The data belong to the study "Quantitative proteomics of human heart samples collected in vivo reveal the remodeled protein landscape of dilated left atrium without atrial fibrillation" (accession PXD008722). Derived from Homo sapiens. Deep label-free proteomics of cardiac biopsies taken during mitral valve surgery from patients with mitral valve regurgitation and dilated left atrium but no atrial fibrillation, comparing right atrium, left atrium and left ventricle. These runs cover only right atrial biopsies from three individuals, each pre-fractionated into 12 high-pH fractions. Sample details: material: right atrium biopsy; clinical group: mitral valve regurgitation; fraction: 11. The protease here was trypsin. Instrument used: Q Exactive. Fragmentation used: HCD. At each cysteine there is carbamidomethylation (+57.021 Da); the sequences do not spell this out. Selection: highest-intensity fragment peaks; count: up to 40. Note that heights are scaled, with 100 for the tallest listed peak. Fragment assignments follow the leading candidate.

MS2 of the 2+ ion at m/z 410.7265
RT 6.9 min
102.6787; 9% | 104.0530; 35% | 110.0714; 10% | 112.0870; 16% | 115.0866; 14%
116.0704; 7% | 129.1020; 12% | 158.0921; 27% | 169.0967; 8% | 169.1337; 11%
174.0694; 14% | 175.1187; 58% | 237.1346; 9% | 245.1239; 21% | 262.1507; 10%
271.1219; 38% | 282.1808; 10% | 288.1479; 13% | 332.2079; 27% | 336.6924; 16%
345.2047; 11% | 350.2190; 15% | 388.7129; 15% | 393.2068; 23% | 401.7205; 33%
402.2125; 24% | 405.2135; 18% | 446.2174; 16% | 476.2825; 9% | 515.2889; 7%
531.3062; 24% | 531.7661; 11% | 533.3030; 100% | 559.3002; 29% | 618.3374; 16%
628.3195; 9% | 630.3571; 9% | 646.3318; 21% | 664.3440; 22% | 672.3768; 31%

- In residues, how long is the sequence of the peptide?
  7 residues long.

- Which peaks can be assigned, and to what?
  imm. M 104.0530; imm. R-NH3 112.0870; y1-NH3 158.0921; y1 175.1187; y2-NH3 245.1239; y2 262.1507; b2-NH3 271.1219; b2 288.1479; y6-NH3²⁺ 336.6924; y6²⁺ 345.2047; precursor-H2O²⁺ 401.7205; precursor-NH3²⁺ 402.2125; b4 446.2174; y4 476.2825; y5-H2O 515.2889; a5 531.3062; y5 533.3030; b5 559.3002; a6 618.3374; b6-H2O 628.3195; b6 646.3318; y6-NH3 672.3768

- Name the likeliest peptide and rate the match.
  MRGTISR 0.99

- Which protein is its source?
  Small ribosomal subunit protein uS2B (RPSA2, A0A8I5KQE6), residues 185 to 191; number of other genes with the same peptide: 1.

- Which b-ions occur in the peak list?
  b2, b4, b5 and b6.

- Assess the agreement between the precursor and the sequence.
  -0.1 ppm, based on a calculated m/z of 410.7265.

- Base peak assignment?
  At m/z 533.3030: y5, corresponding to the last 5 residues (GTISR), charge 1+.